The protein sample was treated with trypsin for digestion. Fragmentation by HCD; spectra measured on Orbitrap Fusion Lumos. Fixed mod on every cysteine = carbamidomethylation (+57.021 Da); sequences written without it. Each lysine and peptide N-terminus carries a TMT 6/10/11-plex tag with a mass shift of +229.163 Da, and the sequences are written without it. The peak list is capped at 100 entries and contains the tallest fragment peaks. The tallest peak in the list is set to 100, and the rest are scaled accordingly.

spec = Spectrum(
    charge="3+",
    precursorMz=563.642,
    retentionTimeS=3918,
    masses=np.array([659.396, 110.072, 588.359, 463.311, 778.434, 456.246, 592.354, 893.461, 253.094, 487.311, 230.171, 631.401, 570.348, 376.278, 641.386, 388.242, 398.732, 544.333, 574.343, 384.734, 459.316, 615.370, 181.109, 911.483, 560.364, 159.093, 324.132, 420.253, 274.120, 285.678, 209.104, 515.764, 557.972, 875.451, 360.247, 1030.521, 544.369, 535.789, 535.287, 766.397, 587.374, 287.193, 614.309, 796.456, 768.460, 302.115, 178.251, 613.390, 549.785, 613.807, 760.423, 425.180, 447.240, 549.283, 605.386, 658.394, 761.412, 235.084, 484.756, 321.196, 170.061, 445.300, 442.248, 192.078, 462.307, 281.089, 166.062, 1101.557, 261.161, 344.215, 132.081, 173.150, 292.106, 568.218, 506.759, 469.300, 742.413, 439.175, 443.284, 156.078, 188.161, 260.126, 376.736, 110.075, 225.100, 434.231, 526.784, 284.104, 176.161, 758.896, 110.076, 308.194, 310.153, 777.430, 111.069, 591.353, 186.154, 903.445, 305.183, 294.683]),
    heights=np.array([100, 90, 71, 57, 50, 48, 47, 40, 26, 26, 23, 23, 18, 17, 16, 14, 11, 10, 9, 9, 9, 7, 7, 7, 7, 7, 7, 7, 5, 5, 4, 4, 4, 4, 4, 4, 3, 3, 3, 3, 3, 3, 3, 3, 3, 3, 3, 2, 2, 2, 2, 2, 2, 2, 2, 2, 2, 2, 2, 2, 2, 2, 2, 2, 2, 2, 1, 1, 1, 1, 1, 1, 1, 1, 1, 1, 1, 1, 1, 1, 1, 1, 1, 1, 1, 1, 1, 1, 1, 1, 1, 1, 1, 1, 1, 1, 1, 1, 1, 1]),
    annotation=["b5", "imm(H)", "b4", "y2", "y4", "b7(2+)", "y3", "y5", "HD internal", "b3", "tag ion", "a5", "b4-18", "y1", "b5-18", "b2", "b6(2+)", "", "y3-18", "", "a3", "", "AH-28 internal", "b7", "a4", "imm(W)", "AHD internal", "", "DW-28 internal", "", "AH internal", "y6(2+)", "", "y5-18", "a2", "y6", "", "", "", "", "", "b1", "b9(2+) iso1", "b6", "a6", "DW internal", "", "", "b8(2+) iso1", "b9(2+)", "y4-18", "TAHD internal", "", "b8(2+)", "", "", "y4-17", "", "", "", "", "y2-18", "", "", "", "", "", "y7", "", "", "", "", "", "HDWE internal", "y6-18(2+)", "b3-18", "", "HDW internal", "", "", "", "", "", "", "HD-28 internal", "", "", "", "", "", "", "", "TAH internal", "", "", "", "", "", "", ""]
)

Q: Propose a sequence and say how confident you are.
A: GTVTAHDWESK
Certainty: almost certain, 99%